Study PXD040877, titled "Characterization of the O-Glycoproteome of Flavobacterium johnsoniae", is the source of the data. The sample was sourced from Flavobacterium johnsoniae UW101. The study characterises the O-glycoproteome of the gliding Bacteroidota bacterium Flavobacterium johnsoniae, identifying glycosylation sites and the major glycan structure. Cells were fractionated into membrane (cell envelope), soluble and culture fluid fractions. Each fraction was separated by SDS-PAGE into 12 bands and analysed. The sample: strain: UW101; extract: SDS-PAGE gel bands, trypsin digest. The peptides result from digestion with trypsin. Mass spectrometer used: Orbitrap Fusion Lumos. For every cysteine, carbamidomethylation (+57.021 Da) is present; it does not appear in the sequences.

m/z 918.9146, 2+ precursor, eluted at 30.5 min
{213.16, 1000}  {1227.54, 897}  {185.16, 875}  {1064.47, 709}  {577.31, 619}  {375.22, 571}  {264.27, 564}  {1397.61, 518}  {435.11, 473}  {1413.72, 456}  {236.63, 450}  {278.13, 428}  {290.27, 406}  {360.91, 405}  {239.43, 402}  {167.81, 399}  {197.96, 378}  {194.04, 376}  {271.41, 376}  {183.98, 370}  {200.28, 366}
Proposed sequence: LVYSM[+15.9949]YNEEDTTDLK
Confidence: strong
Modifications: oxidation on M5
Molecular formula: C79H121N17O31S
Calculated monoisotopic mass: 1835.8135 Da
Precursor error: +0.6 ppm
Source protein: Uncharacterized protein (Fjoh_0601, A5FMD1)
Residues: 1053-1067
Neutral mass: 1835.815 Da
Ions assigned: 213.16 b2, 1227.54 y10, 185.16 a2, 1064.47 y9, 577.31 y5, 375.22 y3, 1397.61 y12-CH4SO